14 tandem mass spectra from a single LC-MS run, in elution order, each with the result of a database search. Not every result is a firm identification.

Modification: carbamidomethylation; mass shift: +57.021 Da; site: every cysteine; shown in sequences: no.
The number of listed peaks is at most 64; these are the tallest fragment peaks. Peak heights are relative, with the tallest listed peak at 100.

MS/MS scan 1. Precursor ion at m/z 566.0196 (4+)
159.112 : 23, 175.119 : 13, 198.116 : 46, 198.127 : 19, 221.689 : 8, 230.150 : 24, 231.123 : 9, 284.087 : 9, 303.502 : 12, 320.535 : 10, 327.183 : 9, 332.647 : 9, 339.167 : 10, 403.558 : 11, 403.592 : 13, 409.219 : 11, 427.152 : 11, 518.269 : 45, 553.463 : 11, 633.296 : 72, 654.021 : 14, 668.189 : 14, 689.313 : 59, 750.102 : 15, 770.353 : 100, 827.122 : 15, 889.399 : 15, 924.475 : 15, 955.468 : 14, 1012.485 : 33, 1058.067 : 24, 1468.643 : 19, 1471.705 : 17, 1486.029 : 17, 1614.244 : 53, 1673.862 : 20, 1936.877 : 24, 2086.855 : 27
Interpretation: TKTENDISVTCGGKHDTNAGR (90%)
Monoisotopic mass: 2260.0502 Da | Share of listed intensity explained: 41% | Bond coverage: 8 of 20 | Species: Schistosoma mansoni
What each peak is:
175.119 y1
230.150 b2
518.269 y5
633.296 y6
689.313 b6
770.353 y7
955.468 y9
1012.485 y10

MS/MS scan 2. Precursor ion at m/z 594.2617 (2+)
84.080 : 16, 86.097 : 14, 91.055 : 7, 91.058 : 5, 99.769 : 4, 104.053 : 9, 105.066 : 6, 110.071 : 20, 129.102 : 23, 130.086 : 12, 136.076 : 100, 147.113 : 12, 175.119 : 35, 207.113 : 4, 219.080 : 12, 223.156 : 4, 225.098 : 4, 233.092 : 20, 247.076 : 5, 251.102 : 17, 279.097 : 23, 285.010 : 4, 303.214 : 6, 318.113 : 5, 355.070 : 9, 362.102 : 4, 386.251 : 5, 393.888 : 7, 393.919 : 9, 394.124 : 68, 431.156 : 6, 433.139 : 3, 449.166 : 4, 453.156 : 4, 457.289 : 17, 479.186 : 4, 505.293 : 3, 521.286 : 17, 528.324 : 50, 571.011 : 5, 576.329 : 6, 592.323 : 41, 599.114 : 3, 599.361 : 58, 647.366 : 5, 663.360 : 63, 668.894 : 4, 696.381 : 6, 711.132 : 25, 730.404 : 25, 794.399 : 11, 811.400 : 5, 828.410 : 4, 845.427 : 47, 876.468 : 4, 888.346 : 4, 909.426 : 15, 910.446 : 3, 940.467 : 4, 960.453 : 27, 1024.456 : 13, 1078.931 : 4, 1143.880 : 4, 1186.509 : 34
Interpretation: YDDMAAAM[Oxidation]KR (99%)
Monoisotopic mass: 1186.5111 Da | Share of listed intensity explained: 70% | Bond coverage: 8 of 9
What each peak is:
84.080 immonium K-NH3
104.053 immonium M
136.076 immonium Y
175.119 y1
219.080 int AM[Oxidation]
247.076 int DM
251.102 a2
279.097 b2
303.214 y2
318.113 int DMA
362.102 int DDM
386.251 y3-CH4SO
394.124 b3
433.139 int DDMA
457.289 y4-CH4SO
521.286 y4
528.324 y5-CH4SO
592.323 y5
599.361 y6-CH4SO
663.360 y6
730.404 y7-CH4SO
794.399 y7
845.427 y8-CH4SO
909.426 y8
960.453 y9-CH4SO
1024.456 y9

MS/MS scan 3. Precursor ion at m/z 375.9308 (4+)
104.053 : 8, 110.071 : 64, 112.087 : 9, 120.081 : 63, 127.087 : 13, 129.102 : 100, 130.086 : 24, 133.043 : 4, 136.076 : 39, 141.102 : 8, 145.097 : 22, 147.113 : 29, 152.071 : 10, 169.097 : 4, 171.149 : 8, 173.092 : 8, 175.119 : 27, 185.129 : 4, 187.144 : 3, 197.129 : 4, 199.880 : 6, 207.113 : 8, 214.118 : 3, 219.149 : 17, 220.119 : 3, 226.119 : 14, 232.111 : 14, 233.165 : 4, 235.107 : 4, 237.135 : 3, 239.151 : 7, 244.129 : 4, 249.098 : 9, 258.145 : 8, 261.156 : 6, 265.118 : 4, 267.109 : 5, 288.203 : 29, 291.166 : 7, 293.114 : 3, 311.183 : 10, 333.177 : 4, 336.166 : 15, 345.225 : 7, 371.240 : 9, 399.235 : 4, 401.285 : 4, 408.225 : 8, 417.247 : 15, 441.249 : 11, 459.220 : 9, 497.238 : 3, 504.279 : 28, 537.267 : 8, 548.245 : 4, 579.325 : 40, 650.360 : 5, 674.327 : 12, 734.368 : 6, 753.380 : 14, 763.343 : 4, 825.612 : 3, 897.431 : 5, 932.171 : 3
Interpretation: NVRPDNMHEFNK (99%)
Monoisotopic mass: 1499.6939 Da | Share of listed intensity explained: 40% | Bond coverage: 6 of 11
What each peak is:
104.053 immonium M
110.071 immonium H
112.087 immonium R-NH3
120.081 immonium F
129.102 y1-H2O
130.086 y1-NH3
147.113 y1
214.118 b2
244.129 y2-NH3
261.156 y2
408.225 y3
537.267 y4
674.327 y5

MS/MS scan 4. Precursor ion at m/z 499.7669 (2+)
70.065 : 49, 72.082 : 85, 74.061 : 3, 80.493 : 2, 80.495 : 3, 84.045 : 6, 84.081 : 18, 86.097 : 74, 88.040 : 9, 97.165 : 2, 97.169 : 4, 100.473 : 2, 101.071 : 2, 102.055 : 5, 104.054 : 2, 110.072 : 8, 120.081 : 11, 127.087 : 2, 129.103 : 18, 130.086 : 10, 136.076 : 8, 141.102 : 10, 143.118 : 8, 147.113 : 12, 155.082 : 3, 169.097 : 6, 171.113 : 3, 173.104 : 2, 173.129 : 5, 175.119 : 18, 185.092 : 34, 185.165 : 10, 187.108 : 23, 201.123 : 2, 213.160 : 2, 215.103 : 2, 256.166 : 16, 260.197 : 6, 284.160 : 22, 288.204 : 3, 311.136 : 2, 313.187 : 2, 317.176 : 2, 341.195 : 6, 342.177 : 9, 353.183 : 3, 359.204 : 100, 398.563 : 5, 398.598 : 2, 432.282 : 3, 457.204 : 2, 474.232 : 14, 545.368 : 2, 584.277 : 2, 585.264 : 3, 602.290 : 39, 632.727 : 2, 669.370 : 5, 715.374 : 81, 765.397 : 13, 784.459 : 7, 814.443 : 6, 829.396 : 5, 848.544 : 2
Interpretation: [Acetyl]-AAVIQDPSR (99%)
Monoisotopic mass: 997.5193 Da | Share of listed intensity explained: 72% | Bond coverage: 6 of 8 | Species: Schistosoma mansoni
What each peak is:
70.065 immonium P
72.082 immonium V
84.045 immonium Q-NH3
86.097 immonium L/I
88.040 immonium D
101.071 immonium Q
143.118 int AV-CO
171.113 int AV
175.119 y1
185.092 b2
185.165 int VI-CO
213.160 int VI
256.166 a3
284.160 b3
341.195 y3-H2O
342.177 y3-NH3
359.204 y3
457.204 y4-NH3
474.232 y4
584.277 y5-H2O
585.264 y5-NH3
602.290 y5
715.374 y6
814.443 y7

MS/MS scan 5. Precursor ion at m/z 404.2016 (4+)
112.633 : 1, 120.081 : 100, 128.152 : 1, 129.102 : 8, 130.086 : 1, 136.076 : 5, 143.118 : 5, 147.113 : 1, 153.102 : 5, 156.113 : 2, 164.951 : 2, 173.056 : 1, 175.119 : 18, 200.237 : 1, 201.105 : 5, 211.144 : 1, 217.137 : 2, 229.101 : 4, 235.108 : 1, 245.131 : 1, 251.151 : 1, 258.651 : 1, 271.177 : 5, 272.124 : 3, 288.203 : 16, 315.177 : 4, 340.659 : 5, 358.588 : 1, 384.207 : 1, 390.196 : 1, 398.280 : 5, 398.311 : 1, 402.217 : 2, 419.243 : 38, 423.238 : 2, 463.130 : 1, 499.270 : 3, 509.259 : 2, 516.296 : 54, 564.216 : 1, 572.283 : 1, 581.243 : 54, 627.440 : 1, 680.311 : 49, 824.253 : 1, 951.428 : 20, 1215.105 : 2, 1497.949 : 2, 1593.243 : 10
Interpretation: HRDGDVVGDFPMLR (99%)
Monoisotopic mass: 1612.7780 Da | Share of listed intensity explained: 84% | Bond coverage: 8 of 13
What each peak is:
120.081 immonium F
173.056 int DG
175.119 y1
201.105 int PM-CO
217.137 int ML-CO
229.101 int PM
245.131 int ML
258.651 y4++
271.177 y2-NH3
272.124 int GDV
288.203 y2
340.659 b6++
390.196 b7++
402.217 y3-NH3
419.243 y3
499.270 y4-NH3
516.296 y4
564.216 b5-NH3
581.243 b5
680.311 b6
951.428 b9

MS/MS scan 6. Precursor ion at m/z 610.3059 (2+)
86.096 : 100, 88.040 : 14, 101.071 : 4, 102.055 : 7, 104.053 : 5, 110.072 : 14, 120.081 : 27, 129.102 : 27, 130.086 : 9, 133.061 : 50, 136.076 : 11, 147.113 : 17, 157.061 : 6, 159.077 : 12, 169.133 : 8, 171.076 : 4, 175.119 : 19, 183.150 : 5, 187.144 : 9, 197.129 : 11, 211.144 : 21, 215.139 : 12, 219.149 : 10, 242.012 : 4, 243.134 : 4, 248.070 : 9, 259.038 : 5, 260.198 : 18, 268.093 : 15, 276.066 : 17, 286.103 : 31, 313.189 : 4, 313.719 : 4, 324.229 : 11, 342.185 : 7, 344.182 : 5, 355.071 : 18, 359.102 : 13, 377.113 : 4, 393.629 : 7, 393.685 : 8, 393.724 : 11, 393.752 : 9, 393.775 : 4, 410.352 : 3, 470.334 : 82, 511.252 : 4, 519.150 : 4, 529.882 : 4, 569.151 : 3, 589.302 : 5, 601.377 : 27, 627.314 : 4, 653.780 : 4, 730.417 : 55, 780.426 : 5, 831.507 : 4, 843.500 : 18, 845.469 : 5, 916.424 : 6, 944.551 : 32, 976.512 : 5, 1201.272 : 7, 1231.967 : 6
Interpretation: DCTIEMPLLK (99%)
Monoisotopic mass: 1218.5988 Da | Share of listed intensity explained: 60% | Bond coverage: 7 of 9 | Species: Schistosoma mansoni
What each peak is:
86.096 immonium L/I
88.040 a1
102.055 immonium E
104.053 immonium M
129.102 y1-H2O
130.086 y1-NH3
147.113 y1
183.150 int PL-CO
187.144 int TI-CO
197.129 int TI-H2O
211.144 int PL
215.139 int TI
243.134 int IE
248.070 a2
260.198 y2
276.066 b2
324.229 int PLL
342.185 int MPL
344.182 int TIE
359.102 b3-H2O
377.113 b3
470.334 y4
601.377 y5
730.417 y6
843.500 y7
944.551 y8

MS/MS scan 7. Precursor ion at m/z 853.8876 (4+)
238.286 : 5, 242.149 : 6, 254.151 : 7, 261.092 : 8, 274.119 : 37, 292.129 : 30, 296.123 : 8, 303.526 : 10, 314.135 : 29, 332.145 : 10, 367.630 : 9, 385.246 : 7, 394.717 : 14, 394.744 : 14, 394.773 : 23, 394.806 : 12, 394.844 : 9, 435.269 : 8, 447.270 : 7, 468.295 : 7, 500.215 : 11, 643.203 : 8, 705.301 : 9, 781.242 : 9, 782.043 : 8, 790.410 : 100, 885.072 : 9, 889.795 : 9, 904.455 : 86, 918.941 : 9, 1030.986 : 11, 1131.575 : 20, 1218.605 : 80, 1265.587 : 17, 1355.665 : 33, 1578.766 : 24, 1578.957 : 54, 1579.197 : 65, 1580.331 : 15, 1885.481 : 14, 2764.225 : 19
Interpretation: FGSASTQNNFGGGQSHGFEFHSNINPEELFR (60%); or another sequence or form (40%)
What each peak is:
274.119 b3-H2O
292.129 b3
435.269 y3
790.410 y6
904.455 y7
1131.575 y9
1218.605 y10
1355.665 y11

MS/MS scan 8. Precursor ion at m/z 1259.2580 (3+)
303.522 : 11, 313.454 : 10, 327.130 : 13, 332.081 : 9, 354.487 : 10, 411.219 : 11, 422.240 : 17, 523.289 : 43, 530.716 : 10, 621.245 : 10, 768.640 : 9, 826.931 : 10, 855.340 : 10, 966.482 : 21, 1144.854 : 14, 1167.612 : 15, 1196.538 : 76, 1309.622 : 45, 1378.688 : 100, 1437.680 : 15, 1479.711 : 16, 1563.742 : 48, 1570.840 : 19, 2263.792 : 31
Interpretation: LSGEHSDELLDIQESISSNQNTPDLSDQTVTFQK (90%)
Monoisotopic mass: 3774.7708 Da | Share of listed intensity explained: 60% | Bond coverage: 9 of 33 | Species: Schistosoma mansoni
What each peak is:
422.240 y3
523.289 y4
855.340 b8
966.482 y8
1196.538 b11
1309.622 b12
1378.688 y12
1437.680 b13
1479.711 y13

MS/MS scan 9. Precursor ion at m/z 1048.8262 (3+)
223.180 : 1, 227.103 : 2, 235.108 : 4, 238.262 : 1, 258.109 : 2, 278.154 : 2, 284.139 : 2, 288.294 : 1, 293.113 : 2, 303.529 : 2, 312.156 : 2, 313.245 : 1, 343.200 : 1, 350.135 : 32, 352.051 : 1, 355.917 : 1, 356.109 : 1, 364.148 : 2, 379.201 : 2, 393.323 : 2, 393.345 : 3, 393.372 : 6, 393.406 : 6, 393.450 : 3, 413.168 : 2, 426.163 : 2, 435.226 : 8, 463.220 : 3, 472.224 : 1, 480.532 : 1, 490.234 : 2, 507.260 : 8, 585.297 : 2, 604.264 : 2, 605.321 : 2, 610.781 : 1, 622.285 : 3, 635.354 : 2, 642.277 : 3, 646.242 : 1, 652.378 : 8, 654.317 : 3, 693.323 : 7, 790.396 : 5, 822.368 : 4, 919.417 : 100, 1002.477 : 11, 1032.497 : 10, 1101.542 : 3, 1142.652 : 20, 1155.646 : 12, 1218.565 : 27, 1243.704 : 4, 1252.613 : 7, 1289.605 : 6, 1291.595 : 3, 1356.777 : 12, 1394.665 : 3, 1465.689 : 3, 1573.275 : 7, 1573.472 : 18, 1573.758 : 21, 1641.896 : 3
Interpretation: YADLPWIAHGQPDVYEAGELPEADQTMK (99%)
Monoisotopic mass: 3143.4546 Da | Share of listed intensity explained: 58% | Bond coverage: 14 of 27
What each peak is:
227.103 int PE
235.108 b2
258.109 int EAG
278.154 y2
284.139 int PW
293.113 int YE
312.156 int PDV
350.135 b3
364.148 int YEA
379.201 y3
413.168 int PEAD
435.226 a4
463.220 b4
490.234 y4-NH3
507.260 y4
604.264 int PDVYE
605.321 int PWIAH
622.285 y5
642.277 int PEADQT
693.323 y6
822.368 y7
919.417 y8
1032.497 y9
1218.565 y11
1252.613 b11
1289.605 y12

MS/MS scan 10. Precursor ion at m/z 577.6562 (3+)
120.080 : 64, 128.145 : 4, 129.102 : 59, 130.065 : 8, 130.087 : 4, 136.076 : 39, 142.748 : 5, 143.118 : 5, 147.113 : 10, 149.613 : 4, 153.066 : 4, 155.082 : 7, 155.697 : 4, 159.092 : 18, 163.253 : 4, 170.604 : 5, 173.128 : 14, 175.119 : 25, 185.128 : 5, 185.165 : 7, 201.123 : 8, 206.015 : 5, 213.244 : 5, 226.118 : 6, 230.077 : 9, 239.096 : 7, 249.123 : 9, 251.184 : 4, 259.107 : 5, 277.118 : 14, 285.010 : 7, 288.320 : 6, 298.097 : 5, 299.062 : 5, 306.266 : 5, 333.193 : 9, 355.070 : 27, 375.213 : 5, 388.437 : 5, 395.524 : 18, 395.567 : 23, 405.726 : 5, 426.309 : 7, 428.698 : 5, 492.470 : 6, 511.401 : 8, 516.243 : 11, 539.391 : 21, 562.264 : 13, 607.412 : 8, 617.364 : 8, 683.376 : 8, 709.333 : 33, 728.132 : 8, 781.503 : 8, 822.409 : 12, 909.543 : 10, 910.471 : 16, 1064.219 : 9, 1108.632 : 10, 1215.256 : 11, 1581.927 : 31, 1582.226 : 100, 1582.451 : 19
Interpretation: KLAILPGSEIFDNWK (99%)
Monoisotopic mass: 1729.9403 Da | Share of listed intensity explained: 32% | Bond coverage: 7 of 14
What each peak is:
120.080 immonium F
129.102 y1-H2O
130.087 y1-NH3
147.113 y1
159.092 immonium W
333.193 y2
426.309 b4
511.401 a5
539.391 b5
562.264 y4
709.333 y5
822.409 y6
909.543 b9

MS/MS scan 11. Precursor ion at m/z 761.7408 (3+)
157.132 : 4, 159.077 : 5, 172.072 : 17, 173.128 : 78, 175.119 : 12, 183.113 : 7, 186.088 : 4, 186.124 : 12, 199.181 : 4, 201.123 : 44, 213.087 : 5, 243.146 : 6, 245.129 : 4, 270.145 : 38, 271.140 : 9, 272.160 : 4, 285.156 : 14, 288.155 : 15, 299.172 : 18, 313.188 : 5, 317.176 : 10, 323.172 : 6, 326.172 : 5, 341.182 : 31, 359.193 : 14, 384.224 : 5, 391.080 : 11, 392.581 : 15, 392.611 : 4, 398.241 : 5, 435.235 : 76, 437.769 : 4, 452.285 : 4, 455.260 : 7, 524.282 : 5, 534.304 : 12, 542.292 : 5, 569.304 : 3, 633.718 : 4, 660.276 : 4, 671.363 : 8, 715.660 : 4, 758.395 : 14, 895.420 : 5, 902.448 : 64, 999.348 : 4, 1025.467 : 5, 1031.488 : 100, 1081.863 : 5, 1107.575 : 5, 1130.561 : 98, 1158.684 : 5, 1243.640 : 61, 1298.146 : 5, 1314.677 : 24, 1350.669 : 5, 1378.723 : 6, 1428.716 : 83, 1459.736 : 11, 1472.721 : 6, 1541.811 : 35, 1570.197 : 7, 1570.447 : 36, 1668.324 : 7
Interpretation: SLSALGNVINALVEGSSHVPYR (99%)
Monoisotopic mass: 2282.2019 Da | Share of listed intensity explained: 79% | Bond coverage: 15 of 21 | Species: Schistosoma mansoni
What each peak is:
159.077 int SA
172.072 int GN
173.128 a2
175.119 y1
183.113 b2-H2O
186.088 int NA
201.123 b2
270.145 b3-H2O
271.140 int GNV
272.160 int LSA
285.156 int LGN
288.155 b3
299.172 int INA
341.182 b4-H2O
359.193 b4
384.224 int LGNV
398.241 int VINA
435.235 y3
534.304 y4
671.363 y5
758.395 y6
902.448 y8
1031.488 y9
1130.561 y10
1243.640 y11
1314.677 y12
1428.716 y13
1541.811 y14

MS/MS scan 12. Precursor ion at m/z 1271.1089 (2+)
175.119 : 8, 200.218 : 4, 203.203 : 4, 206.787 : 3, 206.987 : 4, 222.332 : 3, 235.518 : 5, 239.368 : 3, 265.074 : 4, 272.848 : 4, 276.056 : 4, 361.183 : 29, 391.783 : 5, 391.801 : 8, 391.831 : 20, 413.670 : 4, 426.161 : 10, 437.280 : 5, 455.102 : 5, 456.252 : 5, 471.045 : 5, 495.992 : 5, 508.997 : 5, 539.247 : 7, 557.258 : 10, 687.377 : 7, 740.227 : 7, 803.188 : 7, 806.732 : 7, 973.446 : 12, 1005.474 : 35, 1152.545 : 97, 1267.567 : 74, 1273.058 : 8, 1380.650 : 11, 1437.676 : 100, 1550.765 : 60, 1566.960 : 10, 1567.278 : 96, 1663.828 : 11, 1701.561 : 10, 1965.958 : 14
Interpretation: DTASSLTSDLLGLDFGCTNLVGER (90%)
Monoisotopic mass: 2540.2064 Da | Share of listed intensity explained: 62% | Bond coverage: 10 of 23
What each peak is:
175.119 y1
361.183 y3
557.258 b6-H2O
687.377 y6
973.446 b10-H2O
1005.474 y9
1152.545 y10
1267.567 y11
1380.650 y12
1437.676 y13
1550.765 y14
1663.828 y15

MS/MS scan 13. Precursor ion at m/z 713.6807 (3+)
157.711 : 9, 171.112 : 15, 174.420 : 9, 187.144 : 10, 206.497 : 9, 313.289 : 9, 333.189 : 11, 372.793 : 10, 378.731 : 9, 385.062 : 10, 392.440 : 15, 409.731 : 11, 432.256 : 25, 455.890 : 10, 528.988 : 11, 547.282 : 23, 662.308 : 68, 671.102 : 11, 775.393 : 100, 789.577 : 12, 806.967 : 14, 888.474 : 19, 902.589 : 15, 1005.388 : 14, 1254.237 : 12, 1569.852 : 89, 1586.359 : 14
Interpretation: GLVDSCEEFLTILDDVASR (90%)
Monoisotopic mass: 2138.0202 Da | Share of listed intensity explained: 46% | Bond coverage: 7 of 18
What each peak is:
171.112 b2
333.189 y3
432.256 y4
547.282 y5
662.308 y6
775.393 y7
888.474 y8

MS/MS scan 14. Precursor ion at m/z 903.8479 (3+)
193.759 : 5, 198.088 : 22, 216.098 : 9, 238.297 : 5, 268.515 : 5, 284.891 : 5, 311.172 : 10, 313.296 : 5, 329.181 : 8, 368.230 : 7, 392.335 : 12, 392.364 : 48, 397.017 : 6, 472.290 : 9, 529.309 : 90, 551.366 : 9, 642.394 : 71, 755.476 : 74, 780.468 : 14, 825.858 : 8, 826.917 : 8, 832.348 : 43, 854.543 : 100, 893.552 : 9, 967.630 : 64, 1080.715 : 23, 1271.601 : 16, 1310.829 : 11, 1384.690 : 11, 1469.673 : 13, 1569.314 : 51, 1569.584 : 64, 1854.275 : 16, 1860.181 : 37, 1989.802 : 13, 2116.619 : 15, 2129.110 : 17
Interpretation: QSIENYDPRLAITQLLVLLGSPIR (90%)
Monoisotopic mass: 2708.5225 Da | Share of listed intensity explained: 62% | Bond coverage: 10 of 23 | Species: Schistosoma mansoni
What each peak is:
198.088 b2-H2O
216.098 b2
311.172 b3-H2O
329.181 b3
368.230 y3-NH3
472.290 y4
529.309 y5
551.366 int PRLAI
642.394 y6
755.476 y7
832.348 b7-H2O
854.543 y8
967.630 y9
1080.715 y10
1860.181 y17

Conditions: The sample was obtained from Schistosoma mansoni. Experimental condition: material: esophageal fragment; time: adult, 45 days after mouse infection. Enzyme: trypsin.